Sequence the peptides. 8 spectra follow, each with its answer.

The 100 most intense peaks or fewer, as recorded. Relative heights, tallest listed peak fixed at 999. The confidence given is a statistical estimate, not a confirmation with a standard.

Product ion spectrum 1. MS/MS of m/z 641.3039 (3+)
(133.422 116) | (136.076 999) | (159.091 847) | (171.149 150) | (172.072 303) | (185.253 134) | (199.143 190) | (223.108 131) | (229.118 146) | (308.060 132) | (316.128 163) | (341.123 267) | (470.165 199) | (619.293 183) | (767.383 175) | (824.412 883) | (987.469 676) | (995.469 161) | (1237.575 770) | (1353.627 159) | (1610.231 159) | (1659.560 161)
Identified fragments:
ion	m/z
Imm-Y	136.076
y7	824.412
Imm-W	159.091
y10	1237.575
y8	987.469
b2	172.072
b3-NH3	341.123
b4-NH3	470.165
internal VV	199.143
y10++	619.293
y6	767.383
internal WE	316.128
internal VV-CO	171.149
internal EV	229.118
Proposed peptide: GNWEVVSYYGFDEKTK
Confidence: 90%
Explained intensity: 84%

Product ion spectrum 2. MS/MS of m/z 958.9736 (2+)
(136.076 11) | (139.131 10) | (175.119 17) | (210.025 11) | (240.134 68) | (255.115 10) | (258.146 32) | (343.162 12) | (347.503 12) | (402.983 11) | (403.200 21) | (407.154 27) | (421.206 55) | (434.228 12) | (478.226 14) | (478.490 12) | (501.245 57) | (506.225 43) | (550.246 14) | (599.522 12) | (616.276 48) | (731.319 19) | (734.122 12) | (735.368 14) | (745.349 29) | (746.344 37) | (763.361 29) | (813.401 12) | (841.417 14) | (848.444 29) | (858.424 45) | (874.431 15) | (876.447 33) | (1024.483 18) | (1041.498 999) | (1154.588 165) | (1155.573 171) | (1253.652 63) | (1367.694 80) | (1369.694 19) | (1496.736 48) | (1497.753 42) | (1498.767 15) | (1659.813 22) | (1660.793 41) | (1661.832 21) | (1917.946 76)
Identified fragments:
ion	m/z
y8	1041.498
y9	1154.588
y11	1367.694
b2-H2O	240.134
y10	1253.652
y3	501.245
b3	421.206
y12	1496.736
y4	616.276
internal YENV	506.225
b7	876.447
b2	258.146
b6	763.361
b6-H2O	745.349
internal YEN	407.154
y13	1659.813
b3-H2O	403.200
y8-NH3	1024.483
y1	175.119
b4	550.246
a6	735.368
internal ENV	343.162
Imm-Y	136.076
Proposed peptide: EKYENVIPTINDYYR
Confidence: 99%
Explained intensity: 74%

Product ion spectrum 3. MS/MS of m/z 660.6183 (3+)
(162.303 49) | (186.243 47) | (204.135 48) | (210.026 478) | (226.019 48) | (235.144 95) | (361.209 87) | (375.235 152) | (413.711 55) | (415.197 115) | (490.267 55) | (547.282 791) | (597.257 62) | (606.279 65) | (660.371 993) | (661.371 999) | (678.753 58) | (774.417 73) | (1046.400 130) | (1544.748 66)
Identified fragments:
ion	m/z
y5	547.282
y3	375.235
a2	235.144
y7	774.417
y4	490.267
Proposed peptide: YVAHDETNDC[+58.0055]NIGDTVR
Confidence: 90%

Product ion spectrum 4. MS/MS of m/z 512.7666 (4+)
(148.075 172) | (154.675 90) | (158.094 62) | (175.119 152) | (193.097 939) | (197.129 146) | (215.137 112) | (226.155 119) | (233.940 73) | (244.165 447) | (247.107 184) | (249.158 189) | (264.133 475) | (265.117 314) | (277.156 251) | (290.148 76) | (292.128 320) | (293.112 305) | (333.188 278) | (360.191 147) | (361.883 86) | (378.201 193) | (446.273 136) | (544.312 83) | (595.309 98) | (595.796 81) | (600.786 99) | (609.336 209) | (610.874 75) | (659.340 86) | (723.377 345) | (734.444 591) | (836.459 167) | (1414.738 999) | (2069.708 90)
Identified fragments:
ion	m/z
y12	1414.738
y6	723.377
y3	333.188
b2	277.156
y5	609.336
a3	378.201
a2	249.158
y7	836.459
y1	175.119
y4	446.273
y10++	595.309
y11++	659.340
y1-NH3	158.094
Proposed peptide: IYELDPKSEHLNYLGTR
Confidence: 99%
Explained intensity: 39%

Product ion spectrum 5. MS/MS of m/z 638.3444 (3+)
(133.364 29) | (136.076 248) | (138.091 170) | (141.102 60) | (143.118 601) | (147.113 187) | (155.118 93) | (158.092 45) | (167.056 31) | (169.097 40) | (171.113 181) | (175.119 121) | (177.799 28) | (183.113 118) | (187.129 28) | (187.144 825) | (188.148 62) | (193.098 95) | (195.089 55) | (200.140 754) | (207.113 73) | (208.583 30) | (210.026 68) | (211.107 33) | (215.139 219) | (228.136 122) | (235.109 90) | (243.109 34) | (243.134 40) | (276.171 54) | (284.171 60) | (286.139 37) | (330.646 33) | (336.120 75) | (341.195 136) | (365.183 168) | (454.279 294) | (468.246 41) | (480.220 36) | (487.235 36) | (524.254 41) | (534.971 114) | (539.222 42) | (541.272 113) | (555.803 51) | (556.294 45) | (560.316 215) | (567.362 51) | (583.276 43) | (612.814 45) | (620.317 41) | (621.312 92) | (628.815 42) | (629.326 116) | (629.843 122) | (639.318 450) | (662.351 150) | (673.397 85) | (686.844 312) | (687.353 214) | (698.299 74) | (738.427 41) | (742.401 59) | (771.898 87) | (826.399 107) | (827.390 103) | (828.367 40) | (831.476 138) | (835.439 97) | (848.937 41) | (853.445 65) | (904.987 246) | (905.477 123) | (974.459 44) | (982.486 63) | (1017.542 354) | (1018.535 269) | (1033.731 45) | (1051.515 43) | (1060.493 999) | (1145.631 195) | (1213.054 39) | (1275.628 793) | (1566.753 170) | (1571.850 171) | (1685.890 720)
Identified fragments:
ion	m/z
a2	200.140
y16	1685.890
y10	1017.542
y5	560.316
y11	1145.631
y15	1571.850
y8	831.476
b2	228.136
y1	175.119
b5	541.272
y6	673.397
y14-NH3++	742.401
y1-NH3	158.092
b5-NH3	524.254
b2-NH3	211.107
Proposed peptide: NINAQNLKGESALTNAVR
Confidence: 99%
Explained intensity: 24%

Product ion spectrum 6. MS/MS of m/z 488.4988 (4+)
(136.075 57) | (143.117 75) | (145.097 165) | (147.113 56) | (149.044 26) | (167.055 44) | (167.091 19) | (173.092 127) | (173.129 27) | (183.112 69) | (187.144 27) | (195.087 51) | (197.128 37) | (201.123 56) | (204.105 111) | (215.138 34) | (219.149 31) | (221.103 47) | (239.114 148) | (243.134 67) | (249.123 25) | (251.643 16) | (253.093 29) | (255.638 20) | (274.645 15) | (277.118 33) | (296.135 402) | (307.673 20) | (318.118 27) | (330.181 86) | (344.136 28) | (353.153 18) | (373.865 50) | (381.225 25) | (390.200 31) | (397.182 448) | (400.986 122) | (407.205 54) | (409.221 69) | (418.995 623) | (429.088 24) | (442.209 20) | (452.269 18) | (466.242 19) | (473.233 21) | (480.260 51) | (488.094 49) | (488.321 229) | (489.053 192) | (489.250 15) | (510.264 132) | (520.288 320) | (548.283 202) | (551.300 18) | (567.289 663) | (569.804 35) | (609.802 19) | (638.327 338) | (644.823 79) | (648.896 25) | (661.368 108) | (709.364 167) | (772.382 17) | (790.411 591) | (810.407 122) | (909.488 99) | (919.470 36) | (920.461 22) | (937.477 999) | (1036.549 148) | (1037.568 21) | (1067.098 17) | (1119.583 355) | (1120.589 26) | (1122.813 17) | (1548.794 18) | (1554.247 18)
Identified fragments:
ion	m/z
y5	567.289
y15++	790.411
b6-NH3	638.327
y7++	409.221
Imm-Y	136.075
y2-NH3	201.123
y1	147.113
y17++	920.461
y3++	167.091
Proposed peptide: (-17.03)-QYPGILYSTAGIHPHDAK
Confidence: 90%
Explained intensity: 22%

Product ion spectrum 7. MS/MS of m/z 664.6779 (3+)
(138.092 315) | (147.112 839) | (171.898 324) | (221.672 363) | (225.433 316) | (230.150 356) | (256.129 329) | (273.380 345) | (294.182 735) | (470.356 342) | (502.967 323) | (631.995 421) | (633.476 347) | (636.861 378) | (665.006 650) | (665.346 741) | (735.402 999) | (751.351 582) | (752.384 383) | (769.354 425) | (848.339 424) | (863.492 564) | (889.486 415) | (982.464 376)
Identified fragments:
ion	m/z
y7	735.402
y1	147.112
y2	294.182
b8-H2O	751.351
y8	863.492
b8	769.354
b10	982.464
a3	230.150
Proposed peptide: VTGEHSGTVNFKDGAVVFK
Confidence: 90%
Explained intensity: 43%

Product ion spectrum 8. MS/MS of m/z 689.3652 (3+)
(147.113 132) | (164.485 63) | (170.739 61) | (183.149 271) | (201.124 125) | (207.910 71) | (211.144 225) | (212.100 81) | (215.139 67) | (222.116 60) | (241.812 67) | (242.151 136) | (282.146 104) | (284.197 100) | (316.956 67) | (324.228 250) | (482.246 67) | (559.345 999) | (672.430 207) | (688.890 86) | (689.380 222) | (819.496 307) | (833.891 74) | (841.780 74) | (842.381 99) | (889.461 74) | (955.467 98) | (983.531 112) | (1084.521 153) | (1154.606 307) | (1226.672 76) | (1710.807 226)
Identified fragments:
ion	m/z
y5	559.345
y10	1154.606
y7	819.496
internal IP-CO	183.149
internal IP	211.144
y6	672.430
b11	1084.521
y1	147.113
b2	201.124
internal TL	215.139
Proposed peptide: ISLENAVGQGDYFIPTTLK
Confidence: 90%
Explained intensity: 55%

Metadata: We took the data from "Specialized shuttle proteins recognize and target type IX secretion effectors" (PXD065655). organism=Flavobacterium johnsoniae. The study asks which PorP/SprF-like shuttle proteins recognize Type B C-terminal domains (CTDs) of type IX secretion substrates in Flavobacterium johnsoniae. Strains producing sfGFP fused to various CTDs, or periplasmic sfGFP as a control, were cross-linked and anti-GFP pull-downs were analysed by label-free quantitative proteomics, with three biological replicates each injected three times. Protein digestion was performed with trypsin. The data come from Q Exactive Plus. Peaks come from MaxQuant's processed lists, in which most multiply charged fragments are given as 1+.